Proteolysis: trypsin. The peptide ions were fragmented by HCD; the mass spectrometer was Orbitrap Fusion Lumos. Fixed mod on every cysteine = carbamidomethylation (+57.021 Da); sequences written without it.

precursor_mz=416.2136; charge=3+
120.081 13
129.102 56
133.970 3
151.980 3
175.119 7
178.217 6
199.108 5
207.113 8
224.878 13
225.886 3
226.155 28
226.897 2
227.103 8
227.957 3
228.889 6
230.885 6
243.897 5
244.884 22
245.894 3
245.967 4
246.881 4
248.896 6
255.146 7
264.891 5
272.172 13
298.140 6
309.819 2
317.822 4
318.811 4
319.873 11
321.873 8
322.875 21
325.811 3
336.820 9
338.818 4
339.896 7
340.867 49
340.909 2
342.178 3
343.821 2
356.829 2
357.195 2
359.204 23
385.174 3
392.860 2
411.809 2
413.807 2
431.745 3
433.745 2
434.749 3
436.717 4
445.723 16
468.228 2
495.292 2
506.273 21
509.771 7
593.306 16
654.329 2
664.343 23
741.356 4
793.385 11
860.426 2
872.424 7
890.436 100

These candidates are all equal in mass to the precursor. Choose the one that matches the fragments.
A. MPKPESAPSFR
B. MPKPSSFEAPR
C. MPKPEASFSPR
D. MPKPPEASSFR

C, sequence MPKPEASFSPR. b and y ions matched in the spectrum: 9 for A, 7 for B, 13 for C and 6 for D.

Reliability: firm
Labelled peaks:
- imm F, 120.081
- y1, 175.119
- internal PE-CO, 199.108
- internal PK, 226.155
- internal PE, 227.103
- y2-NH3, 255.146
- y2, 272.172
- internal PEA, 298.140
- y3-NH3, 342.178
- b3, 357.195
- y3, 359.204
- internal PEAS, 385.174
- y8-H2O++, 436.717
- y8++, 445.723
- y4, 506.273
- y9++, 509.771
- y5, 593.306
- b6, 654.329
- y6, 664.343
- b7, 741.356
- y7, 793.385
- y8-H2O, 872.424
- y8, 890.436